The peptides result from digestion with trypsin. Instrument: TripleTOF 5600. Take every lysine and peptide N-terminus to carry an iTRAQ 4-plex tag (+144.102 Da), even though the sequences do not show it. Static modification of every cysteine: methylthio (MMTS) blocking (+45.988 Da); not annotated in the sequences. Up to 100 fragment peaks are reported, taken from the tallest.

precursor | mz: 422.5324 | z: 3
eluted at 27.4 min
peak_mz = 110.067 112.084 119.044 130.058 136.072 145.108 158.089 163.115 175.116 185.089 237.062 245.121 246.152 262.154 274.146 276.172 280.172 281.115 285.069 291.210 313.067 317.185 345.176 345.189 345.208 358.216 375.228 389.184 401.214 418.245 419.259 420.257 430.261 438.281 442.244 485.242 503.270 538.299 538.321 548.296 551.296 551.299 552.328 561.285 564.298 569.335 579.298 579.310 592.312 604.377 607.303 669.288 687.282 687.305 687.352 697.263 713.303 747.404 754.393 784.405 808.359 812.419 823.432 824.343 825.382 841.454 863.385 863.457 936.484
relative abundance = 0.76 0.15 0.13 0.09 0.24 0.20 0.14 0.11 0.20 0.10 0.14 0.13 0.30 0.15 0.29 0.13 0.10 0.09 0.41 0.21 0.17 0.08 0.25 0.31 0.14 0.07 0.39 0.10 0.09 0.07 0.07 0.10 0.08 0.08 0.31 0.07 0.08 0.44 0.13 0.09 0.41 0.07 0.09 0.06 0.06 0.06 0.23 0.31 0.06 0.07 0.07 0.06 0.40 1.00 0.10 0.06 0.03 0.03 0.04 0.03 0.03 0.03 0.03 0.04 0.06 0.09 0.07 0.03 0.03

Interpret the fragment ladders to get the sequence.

The precursor's neutral mass is 1264.575 Da, given m/z 422.5324 and charge 3+.

Start at 19.018 (water plus a proton) and follow the y series from the C-terminus:
y1 175.116: +156.098 = R
y2 262.154: +87.038 = S
y3 375.228: +113.074 = L/I
y4 538.299: +163.071 = Y
y5 687.305: +149.006 = C(+45.99)
End of the y ladder to MH+: 578.28 = a gap, left open

The b ions, taken from the N-terminus, build up from a proton (1.007):
b2 345.189: +344.182 = a mass that would fit A + E, after taking off the terminal +144.10
b3 442.244: +97.055 = P
b4 579.298: +137.054 = H

These singly charged ions give only part of the sequence: <gap 344.182>PHCYLSR. L stands for leucine or isoleucine, which have the same mass.

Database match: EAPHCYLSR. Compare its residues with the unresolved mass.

344.182 Da is (itraq4)-EA, whose residues add up to 344.182.
Calculated mass 1264.581 Da; observed 1264.575 Da.

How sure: 0.99
Fragment ions: 145.108 intact tag, 175.116 y1, 245.121 y2-17, 246.152 a1, 262.154 y2, 345.189 b2, 375.228 y3, 442.244 b3, 538.299 y4, 561.285 b4-18, 579.298 b4, 669.288 y5-18, 687.305 y5, 824.343 y6